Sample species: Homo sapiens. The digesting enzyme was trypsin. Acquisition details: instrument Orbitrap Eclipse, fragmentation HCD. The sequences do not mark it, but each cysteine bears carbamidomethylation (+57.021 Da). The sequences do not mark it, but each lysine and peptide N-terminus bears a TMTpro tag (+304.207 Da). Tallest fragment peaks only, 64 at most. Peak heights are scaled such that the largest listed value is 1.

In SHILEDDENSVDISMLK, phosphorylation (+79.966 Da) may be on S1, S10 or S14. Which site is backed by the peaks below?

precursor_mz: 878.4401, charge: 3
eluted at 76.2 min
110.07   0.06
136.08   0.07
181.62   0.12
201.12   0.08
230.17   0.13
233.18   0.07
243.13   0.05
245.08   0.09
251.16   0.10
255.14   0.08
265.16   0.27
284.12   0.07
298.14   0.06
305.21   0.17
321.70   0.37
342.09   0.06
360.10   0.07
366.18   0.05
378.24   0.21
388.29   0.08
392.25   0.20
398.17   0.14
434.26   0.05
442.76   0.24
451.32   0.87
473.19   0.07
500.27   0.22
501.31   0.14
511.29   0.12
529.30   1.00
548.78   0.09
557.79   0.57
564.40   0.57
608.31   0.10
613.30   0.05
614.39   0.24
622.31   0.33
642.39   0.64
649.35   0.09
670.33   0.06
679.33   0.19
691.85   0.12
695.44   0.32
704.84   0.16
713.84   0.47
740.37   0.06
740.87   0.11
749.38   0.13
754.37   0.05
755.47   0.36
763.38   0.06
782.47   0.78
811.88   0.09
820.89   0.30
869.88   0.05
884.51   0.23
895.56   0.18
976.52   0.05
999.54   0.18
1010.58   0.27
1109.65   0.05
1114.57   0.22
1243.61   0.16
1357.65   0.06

Assigned site S10: SHILEDDENS(+79.97)VDISMLK. Localization to S10 is in line with y4 at 782.47, y5 at 895.56 and y6 at 1010.58; localization to S14 is not. Judged by b2 at 529.30, b7^2+ at 557.79 and b3 at 642.39, the fit is to S10 and not to S1.

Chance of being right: 0.99
Annotation:
110.07 H immonium
201.12 internal IS
243.13 internal LE
245.08 internal ED
265.16 b2^2+
305.21 cleaved tag
321.70 b3^2+
342.09 internal EDD-H2O
360.10 internal EDD
378.24 b4^2+
392.25 b1
442.76 b5^2+
451.32 y1
473.19 internal LEDD
500.27 b6^2+
501.31 a2
511.29 b2-H2O
529.30 b2
548.78 b7-H2O^2+
557.79 b7^2+
564.40 y2
613.30 b8-H2O^2+
614.39 a3
622.31 b8^2+
642.39 b3
670.33 b9-H2O^2+
679.33 b9^2+
695.44 y3
713.84 b10-H3PO4^2+
755.47 b4
763.38 b11-H3PO4^2+
782.47 y4
820.89 b12-H3PO4^2+
869.88 b12^2+
884.51 b5
895.56 y5
999.54 b6
1010.58 y6
1109.65 y7
1114.57 b7
1243.61 b8
1357.65 b9